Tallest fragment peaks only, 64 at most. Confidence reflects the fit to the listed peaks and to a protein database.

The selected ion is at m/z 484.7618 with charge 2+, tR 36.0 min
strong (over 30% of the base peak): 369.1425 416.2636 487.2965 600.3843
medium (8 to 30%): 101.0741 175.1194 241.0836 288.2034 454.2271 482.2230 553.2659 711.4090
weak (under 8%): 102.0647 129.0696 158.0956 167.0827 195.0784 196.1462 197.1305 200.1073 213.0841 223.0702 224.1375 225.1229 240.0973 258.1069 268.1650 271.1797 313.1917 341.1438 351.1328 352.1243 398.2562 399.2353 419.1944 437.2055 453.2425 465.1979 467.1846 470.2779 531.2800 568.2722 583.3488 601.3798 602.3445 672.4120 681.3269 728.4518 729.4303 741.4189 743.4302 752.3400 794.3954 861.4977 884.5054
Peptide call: (-17.03)-QEQLAQIR [75%]
Interpreted peaks: y1 (175.1194), a2 (213.0841), b2-H2O (223.0702), int EQ-H2O (240.0973), b2 (241.0836), int EQ (258.1069), y2-NH3 (271.1797), y2 (288.2034), a3 (341.1438), b3-H2O (351.1328), b3 (369.1425), y3-NH3 (399.2353), y3 (416.2636), b4-NH3 (465.1979), y4-NH3 (470.2779), b4 (482.2230), y4 (487.2965), b5 (553.2659), y5-NH3 (583.3488), y5 (600.3843), b6 (681.3269), y6-NH3 (711.4090), y6 (728.4518), b7 (794.3954)

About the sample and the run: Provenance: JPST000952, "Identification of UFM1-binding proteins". The sample analysed here came from Homo sapiens. The sample: strain: HEK293T; material: cells; treatment: FLAG-His-UFM1 delta C3 (non-conjugatable control); extract: pull-down of UFM1-binding proteins under denaturing conditions, SDS-PAGE gel bands. For digestion, trypsin was used. The experiment used TripleTOF 5600 as its mass spectrometer.